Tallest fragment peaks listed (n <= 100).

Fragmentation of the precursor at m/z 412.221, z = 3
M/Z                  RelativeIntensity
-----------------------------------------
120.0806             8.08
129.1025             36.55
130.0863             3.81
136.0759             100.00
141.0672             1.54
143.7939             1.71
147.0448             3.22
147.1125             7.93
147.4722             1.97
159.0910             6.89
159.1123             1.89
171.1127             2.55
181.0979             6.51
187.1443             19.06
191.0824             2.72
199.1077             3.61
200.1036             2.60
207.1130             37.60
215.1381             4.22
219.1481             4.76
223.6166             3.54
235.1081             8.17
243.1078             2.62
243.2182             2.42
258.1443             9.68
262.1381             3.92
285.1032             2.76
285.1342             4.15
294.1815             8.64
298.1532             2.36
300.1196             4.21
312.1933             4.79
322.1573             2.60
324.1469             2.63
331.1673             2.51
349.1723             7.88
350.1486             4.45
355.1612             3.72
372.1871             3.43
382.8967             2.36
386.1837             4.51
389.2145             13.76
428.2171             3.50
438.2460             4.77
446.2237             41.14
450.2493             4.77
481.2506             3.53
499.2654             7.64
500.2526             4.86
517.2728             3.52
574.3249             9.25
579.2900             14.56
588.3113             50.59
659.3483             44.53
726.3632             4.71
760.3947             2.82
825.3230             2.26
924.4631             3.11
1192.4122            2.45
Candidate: PTIYWKPSDK
Conf.: 0.99
Not ruled out: nothing close
Mods: none
Molecular formula: C59H87N13O16
Monoisotopic mass: 1233.6394 Da
Bonds covered: 8 of 9
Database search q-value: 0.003
Protein: Protein disulfide-isomerase (LOC113501793, A0A7E5WEJ6)
Protein's organism: Trichoplusia ni
Precursor neutral mass: 1233.641 Da
Termini: one end was not made by the enzyme
Matched peaks: 129.1025 = y1-H2O, 130.0863 = y1-NH3, 136.0759 = imm. Y, 147.1125 = y1, 159.0910 = imm. W, 171.1127 = a2, 181.0979 = b2-H2O, 199.1077 = b2, 223.6166 = y4 2+, 262.1381 = y2, 294.1815 = b3-H2O, 300.1196 = internal PSD, 312.1933 = b3, 331.1673 = y3-H2O, 349.1723 = y3, 372.1871 = y6-NH3 2+, 428.2171 = y4-H2O, 446.2237 = y4, 499.2654 = internal WKPS, 574.3249 = y5, 760.3947 = y6

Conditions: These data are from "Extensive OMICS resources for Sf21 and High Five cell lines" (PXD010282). Species in the dataset: Spodoptera frugiperda and Trichoplusia ni. Sample details: strain: High Five; material: cells; extract: tryptic peptides, high pH reversed-phase prefractionated; method: MaxQuant Andromeda peak list, HCD FTMS. Enzyme: trypsin. Peaks come from MaxQuant's processed lists, in which most multiply charged fragments are given as 1+.